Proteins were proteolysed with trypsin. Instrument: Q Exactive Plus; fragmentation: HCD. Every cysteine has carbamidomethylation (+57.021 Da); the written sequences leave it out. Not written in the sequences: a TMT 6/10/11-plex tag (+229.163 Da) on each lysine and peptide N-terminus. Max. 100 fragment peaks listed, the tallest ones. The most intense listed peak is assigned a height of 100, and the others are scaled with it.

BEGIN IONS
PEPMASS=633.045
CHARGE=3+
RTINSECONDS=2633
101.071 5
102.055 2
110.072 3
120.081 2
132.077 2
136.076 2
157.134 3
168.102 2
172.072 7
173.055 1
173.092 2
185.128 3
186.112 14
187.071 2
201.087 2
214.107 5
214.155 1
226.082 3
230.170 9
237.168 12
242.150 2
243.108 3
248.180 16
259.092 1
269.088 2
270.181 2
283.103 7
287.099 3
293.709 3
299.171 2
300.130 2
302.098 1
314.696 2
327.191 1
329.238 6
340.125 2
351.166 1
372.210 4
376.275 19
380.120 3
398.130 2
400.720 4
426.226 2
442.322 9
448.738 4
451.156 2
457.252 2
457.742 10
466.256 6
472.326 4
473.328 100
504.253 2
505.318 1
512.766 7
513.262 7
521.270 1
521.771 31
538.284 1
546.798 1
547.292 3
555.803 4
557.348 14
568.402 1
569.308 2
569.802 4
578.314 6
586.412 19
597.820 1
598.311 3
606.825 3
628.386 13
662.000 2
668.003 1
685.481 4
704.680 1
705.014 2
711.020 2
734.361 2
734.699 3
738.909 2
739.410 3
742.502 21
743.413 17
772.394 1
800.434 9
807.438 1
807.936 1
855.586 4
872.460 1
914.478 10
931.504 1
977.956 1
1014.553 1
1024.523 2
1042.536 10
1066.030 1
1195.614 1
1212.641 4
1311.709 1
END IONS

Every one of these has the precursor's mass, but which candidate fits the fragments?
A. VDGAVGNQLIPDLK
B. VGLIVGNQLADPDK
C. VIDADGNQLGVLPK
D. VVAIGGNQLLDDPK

Candidate C, VIDADGNQLGVLPK. Matched b and y fragment ions: 2 for A, 2 for B, 18 for C and 4 for D.

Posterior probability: 0.99
Ions assigned: 473.328: y2, 742.502: y5, 376.275: y1, 586.412: y3, 743.413: b5, 557.348: b3, 628.386: b4, 237.168: y2^2+, 1042.536: b8, 914.478: b7, 800.434: b6, 230.170: cleaved tag, 442.322: b2, 172.072: internal GN, 329.238: b1, 101.071: imm Q, 685.481: y4, 855.586: y6, 1212.641: b10, 243.108: internal NQ, 293.709: y3^2+, 287.099: internal DGN, 270.181: internal LGV, 187.071: internal DA, 242.150: internal QL, 299.171: internal QLG, 300.130: internal GNQ, 1024.523: b8-H2O, 568.402: y3-H2O, 302.098: internal DAD, 1195.614: b10-NH3, 1311.709: b11, 173.055: internal DG, 214.155: internal QL-CO